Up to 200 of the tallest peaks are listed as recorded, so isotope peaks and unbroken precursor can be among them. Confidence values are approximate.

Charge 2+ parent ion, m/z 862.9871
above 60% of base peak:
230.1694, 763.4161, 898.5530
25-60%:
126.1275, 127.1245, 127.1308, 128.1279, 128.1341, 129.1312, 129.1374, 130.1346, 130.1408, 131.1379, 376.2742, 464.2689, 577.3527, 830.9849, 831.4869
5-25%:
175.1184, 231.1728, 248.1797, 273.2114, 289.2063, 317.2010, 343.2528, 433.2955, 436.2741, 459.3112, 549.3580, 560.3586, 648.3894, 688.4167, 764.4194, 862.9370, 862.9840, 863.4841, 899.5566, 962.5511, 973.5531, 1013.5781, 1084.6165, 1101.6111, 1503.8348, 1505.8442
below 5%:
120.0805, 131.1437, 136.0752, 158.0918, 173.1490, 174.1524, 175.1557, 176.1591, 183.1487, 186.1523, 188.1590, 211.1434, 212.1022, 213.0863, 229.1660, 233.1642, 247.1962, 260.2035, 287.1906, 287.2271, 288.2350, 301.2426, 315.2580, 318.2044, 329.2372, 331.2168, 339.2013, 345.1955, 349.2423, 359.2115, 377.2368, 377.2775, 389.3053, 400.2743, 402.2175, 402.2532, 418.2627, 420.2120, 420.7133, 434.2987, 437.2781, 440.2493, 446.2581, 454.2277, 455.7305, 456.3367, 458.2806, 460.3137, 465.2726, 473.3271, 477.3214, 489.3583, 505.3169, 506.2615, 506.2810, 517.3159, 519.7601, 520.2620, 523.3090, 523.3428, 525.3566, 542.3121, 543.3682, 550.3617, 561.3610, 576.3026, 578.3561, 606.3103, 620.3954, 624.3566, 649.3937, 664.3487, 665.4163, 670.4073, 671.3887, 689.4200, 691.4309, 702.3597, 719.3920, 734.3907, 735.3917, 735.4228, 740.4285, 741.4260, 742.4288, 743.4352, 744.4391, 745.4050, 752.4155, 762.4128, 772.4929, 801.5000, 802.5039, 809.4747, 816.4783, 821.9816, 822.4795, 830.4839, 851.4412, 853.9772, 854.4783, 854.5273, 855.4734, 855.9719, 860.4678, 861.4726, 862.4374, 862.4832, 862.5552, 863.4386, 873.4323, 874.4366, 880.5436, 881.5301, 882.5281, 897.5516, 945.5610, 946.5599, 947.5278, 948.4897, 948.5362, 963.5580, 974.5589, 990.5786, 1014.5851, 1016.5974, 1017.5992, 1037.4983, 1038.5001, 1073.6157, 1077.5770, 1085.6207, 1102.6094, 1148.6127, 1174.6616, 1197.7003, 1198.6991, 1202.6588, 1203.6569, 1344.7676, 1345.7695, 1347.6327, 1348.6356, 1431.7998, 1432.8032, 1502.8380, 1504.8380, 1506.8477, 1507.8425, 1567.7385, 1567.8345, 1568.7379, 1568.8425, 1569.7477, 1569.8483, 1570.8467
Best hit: (tmt)-SFIADPLQTM(ox)K(tmt) (0.99)
Chemical formula: C72[13C]8H131N15[15N]2O22S
Theoretical neutral mass: 1723.9584 Da
Mass error: +0.7 ppm
Backbone bonds with an ion: 10 of 10
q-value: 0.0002
Protein match: RE66761p (Tom70, Q8MT29)
Residues the ladder does not order: none
Labelled peaks:
| m/z | ion |
|---|---|
| 376.2742 | y1 +K(tmt) |
| 523.3090 | y2 +M(ox) |
| 624.3566 | y3 +T |
| 752.4155 | y4 +Q |
| 962.5511 | y6 +PL |
| 1077.5770 | y7 +D |
| 1148.6127 | y8 +A |
| 317.2010 | b1 +(tmt)-S |
| 464.2689 | b2 +F |
| 577.3527 | b3 +I |
| 648.3894 | b4 +A |
| 763.4161 | b5 +D |
| 860.4678 | b6 +P |
| 973.5531 | b7 +L |
| 1101.6111 | b8 +Q |
| 1202.6588 | b9 +T |
| 459.3112 | y2-CH4SO |
| 506.2810 | y2-NH3 |
| 560.3586 | y3-CH4SO |
| 688.4167 | y4-CH4SO |
| 801.5000 | y5-CH4SO |
| 898.5530 | y6-CH4SO |
| 1013.5781 | y7-CH4SO |
| 1084.6165 | y8-CH4SO |
| 1197.7003 | y9-CH4SO |
| 1344.7676 | y10-CH4SO |
| 446.2581 | b2-H2O |
| 745.4050 | b5-H2O |
| 289.2063 | a1 |
| 436.2741 | a2 |
| 549.3580 | a3 |
| 620.3954 | a4 |
| 735.4228 | a5 |
| 945.5610 | a7 |
| 1073.6157 | a8 |
| 1174.6616 | a9 |
| 830.9849 | precursor-CH4SO++ |
| 853.9772 | precursor-H2O++ |
| 862.9840 | precursor++ |
| 339.2013 | internal-PLQ |
| 440.2493 | internal-PLQT |
| 454.2277 | internal-DPLQ |
| 120.0805 | imm. F |
| 230.1694 | intact tag |
| 126.1275 | reporter |
| 127.1245 | reporter |
| 127.1308 | reporter |
| 128.1279 | reporter |
| 128.1341 | reporter |
| 129.1312 | reporter |
| 129.1374 | reporter |
| 130.1346 | reporter |
| 130.1408 | reporter |
| 131.1379 | reporter |
| 131.1437 | reporter |
| 231.1728 | intact tag M+1 |
| 318.2044 | b1 M+1 |
| 377.2775 | y1 M+1 |
| 437.2781 | a2 M+1 |
| 460.3137 | y2-CH4SO M+1 |
| 465.2726 | b2 M+1 |
| 550.3617 | a3 M+1 |
| 561.3610 | y3-CH4SO M+1 |
| 578.3561 | b3 M+1 |
| 649.3937 | b4 M+1 |
| 689.4200 | y4-CH4SO M+1 |
| 764.4194 | b5 M+1 |
| 802.5039 | y5-CH4SO M+1 |
| 831.4869 | precursor-CH4SO++ M+1 |
| 854.4783 | precursor-H2O++ M+1 |
| 861.4726 | b6 M+1 |
| 863.4841 | precursor++ M+1 |
| 899.5566 | y6-CH4SO M+1 |
| 946.5599 | a7 M+1 |
| 963.5580 | y6 M+1 |
| 974.5589 | b7 M+1 |
| 1014.5851 | y7-CH4SO M+1 |
| 1085.6207 | y8-CH4SO M+1 |
| 1102.6094 | b8 M+1 |
| 1198.6991 | y9-CH4SO M+1 |
| 1203.6569 | b9 M+1 |
| 1345.7695 | y10-CH4SO M+1 |

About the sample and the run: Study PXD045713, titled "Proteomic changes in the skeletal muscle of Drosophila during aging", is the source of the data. The biological source of the sample is Drosophila melanogaster. Experimental condition: run type: fraction series; strain: w1118; material: thorax (skeletal muscle), male; mixed conditions: age 1 week and 8 weeks; fraction: 5. The proteins had been digested by trypsin. Instrument: Orbitrap Fusion (fragmentation by HCD).